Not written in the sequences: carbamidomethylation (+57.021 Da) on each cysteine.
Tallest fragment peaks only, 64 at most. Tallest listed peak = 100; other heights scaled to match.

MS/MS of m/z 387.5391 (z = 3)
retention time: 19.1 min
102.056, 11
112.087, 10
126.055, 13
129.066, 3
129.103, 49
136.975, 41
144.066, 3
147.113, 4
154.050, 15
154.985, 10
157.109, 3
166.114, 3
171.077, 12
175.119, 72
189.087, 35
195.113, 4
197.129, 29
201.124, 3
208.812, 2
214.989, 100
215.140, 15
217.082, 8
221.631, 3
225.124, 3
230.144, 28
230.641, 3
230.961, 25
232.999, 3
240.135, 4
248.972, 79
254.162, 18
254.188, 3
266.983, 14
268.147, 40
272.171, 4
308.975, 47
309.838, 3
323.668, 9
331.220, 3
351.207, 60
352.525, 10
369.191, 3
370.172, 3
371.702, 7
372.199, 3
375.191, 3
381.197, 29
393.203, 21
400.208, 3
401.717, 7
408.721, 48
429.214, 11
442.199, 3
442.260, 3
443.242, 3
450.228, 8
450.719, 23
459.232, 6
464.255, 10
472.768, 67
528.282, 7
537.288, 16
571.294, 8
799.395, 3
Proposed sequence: SEKDLEQRR (0.99)
Calculated mass: 1159.5945 Da; Error: +0.8 ppm; Share of listed intensity explained: 36%; Bond coverage: 7 of 8; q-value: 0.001; Source protein: V-type proton ATPase subunit D (ATP6V1D, Q9Y5K8); Position in protein: 216-224; Protein's organism: Homo sapiens; Residues the ladder does not order: L5-E6
Marked peaks:
E immonium 102.06
R-NH3 immonium 112.09
y1-H2O 157.11
y2++ 166.11
y1 175.12
a2 189.09
b2 217.08
y3-NH3++ 221.63
y3++ 230.14
y2 331.22
y5++ 351.21
y6-NH3++ 400.21
y6++ 408.72
y7-NH3++ 464.26
y7++ 472.77
y8-H2O++ 528.28
y8++ 537.29
y4-NH3 571.29

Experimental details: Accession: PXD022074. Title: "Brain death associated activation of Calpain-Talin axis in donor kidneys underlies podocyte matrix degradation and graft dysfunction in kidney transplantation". Sampled organism(s): Homo sapiens. Recorded for this sample: run type: fraction series; material: kidney cortex biopsy, pooled; fraction: gel slice 18. Proteolysis: trypsin. Tandem mass spectra were obtained on Q Exactive HF.